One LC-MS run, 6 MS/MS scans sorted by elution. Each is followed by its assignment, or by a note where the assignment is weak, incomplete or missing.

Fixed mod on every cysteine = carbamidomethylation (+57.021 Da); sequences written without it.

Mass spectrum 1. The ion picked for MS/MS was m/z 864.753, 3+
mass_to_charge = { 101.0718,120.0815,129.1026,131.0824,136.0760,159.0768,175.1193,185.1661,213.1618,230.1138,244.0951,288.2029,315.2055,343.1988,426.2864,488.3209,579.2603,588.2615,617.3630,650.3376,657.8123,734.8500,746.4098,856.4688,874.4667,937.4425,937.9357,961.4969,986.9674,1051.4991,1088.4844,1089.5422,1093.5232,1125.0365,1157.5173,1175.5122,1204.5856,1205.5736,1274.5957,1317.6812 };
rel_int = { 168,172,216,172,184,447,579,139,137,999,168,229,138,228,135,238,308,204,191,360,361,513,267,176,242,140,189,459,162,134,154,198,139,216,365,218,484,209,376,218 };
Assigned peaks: y1 = 175.12; y10 = 1204.59; y8 = 961.50; b12 = 1274.60; b11-H2O = 1157.52; y11-H2O^2 = 650.34; b11-H2O^2 = 579.26; y6 = 746.41; y7 = 874.47; y4 = 488.32; y2 = 288.20; b11 = 1175.51; y11 = 1317.68; b11^2 = 588.26; y9 = 1089.54; y5 = 617.36; y7-H2O = 856.47; imm. Q = 101.07; DQ internal = 244.10; b10 = 1088.48; VI-CO internal = 185.17; VI internal = 213.16; b4 = 426.29
Call: RLGVSESDDESVIDQSQEESLLR picked at isotope +1 (prob. 0.99)

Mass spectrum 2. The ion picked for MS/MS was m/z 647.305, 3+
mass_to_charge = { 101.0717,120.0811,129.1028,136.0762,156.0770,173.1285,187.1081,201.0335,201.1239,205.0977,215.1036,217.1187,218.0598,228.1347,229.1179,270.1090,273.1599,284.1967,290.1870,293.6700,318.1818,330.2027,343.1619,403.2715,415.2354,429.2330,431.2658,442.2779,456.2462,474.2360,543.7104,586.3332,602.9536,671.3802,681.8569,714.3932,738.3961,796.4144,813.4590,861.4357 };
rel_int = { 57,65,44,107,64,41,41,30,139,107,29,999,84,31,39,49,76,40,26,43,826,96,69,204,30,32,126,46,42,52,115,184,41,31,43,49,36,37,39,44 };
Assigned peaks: b2 = 218.06; imm. F = 120.08; y15^2 = 861.44; y12^2 = 681.86; y13^2 = 738.40
Call: GCMDLGFSINKDDLTPR picked at isotope +1 (prob. 0.60); else something unlisted (prob. 0.40)

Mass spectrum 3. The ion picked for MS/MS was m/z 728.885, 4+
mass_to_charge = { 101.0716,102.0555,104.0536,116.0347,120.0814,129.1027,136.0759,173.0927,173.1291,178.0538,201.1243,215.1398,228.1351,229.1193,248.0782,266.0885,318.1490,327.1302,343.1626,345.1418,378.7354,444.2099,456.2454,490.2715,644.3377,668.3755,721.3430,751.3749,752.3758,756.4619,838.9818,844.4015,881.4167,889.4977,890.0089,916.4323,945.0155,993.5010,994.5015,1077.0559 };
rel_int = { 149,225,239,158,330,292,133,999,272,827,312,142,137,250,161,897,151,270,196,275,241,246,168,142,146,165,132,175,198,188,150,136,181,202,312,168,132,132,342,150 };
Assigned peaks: b2 = 201.12; y1-H2O = 129.10; a2 = 173.13; y7^2 = 378.74; imm. M = 104.05; imm. E = 102.06; y16^2 = 889.50; y7 = 756.46; y12^2 = 668.38; y15^2 = 838.98; imm. Q = 101.07; y17-NH3^2 = 945.02
Call: VTGM[Oxidation]LLEMDQTEVLHLIESPEALKAK picked at isotope +1 (prob. 0.30); else VTGMLLEM[Oxidation]DQTEVLHLIESPEALKAK picked at isotope +1 (prob. 0.30); else something unlisted (prob. 0.40)

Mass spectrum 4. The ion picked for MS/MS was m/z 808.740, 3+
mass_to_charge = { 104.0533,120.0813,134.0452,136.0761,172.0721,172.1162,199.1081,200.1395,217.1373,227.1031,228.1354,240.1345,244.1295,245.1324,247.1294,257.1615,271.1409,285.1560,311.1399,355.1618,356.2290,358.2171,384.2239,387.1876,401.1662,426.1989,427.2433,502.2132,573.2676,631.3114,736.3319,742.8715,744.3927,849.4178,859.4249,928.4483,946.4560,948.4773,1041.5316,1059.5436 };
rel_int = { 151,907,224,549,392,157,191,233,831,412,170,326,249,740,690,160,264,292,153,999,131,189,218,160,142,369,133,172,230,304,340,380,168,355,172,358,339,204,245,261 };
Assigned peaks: imm. Y = 136.08; y8 = 849.42; b3 = 240.13; y9 = 948.48; imm. M = 104.05
Call: APAVQARM[Oxidation]PSYGTQVSVQTGSDR picked at isotope +2 (prob. 0.40); else something unlisted (prob. 0.60)

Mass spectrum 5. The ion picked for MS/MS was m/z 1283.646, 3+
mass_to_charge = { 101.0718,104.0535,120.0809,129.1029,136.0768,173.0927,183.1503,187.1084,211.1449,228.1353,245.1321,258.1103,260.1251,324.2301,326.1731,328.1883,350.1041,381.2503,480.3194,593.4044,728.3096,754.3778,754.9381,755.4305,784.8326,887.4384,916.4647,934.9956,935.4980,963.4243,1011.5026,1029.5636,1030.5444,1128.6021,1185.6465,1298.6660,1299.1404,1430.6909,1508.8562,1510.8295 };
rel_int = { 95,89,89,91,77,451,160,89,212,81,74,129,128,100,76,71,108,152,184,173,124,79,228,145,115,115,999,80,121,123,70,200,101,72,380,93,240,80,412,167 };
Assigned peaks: y8 = 916.46; y14 = 1508.86; y11 = 1185.65; y14^2 = 754.94; y9 = 1029.56; PLLGV internal = 480.32; PLLGVI internal = 593.40; LGLP internal = 381.25; b14^2 = 784.83; b3 = 350.10; LPL internal = 324.23; imm. Q = 101.07; y1-H2O = 129.10; imm. M = 104.05; y10 = 1128.60; VLD internal = 328.19
Call: SDM[Oxidation]IKGEDMMSVLDVQEMLGLPLLGVIPEDSEVIK picked at isotope +2 (prob. 0.45); else SDMIKGEDMM[Oxidation]SVLDVQEMLGLPLLGVIPEDSEVIK picked at isotope +2 (prob. 0.05); else SDMIKGEDM[Oxidation]MSVLDVQEMLGLPLLGVIPEDSEVIK picked at isotope +2 (prob. 0.05); else something unlisted (prob. 0.45)

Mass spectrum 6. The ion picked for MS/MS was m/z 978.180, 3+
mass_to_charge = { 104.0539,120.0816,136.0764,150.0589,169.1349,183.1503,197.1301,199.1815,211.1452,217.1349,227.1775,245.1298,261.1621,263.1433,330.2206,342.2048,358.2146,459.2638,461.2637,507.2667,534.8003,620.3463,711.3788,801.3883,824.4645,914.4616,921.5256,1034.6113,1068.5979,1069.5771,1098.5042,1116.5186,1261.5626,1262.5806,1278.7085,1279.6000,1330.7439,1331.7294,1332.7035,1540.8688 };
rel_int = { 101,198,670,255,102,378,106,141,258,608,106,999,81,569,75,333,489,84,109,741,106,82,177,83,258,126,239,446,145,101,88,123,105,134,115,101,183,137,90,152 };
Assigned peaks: PF internal = 245.13; y4 = 507.27; imm. Y = 136.08; PF-CO internal = 217.13; y2 = 263.14; LPF internal = 358.21; IP-CO internal = 183.15; b3 = 342.20; IP internal = 211.15; y1 = 150.06; imm. F = 120.08; y11 = 1330.74; PVRQTE internal = 711.38; y13 = 1540.87; a2 = 199.18; b11-NH3 = 1262.58; b8 = 914.46; b10 = 1116.52; b2 = 227.18; PV internal = 197.13; b11-H2O = 1261.56; PV-CO internal = 169.13; b11 = 1279.60; imm. M = 104.05; b10-H2O = 1098.50; y5 = 620.35; FL internal = 261.16
Call: ILDLMDNVDSYIPIPVRQTELPFLM (prob. 0.90)

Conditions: Source species: Marchantia polymorpha. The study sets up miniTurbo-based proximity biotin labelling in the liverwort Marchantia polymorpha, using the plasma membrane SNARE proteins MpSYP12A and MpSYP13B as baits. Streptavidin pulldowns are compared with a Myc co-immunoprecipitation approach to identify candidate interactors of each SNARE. Streptavidin or Myc-Trap pulldown, on-bead trypsin digestion, stage-tip desalting; nanoLC C18 (EASY-nLC) coupled to Q Exactive (Plus), DDA Top10/Top15 HCD. enzyme=trypsin. For these measurements the instrument was Q Exactive and fragmentation was done by HCD.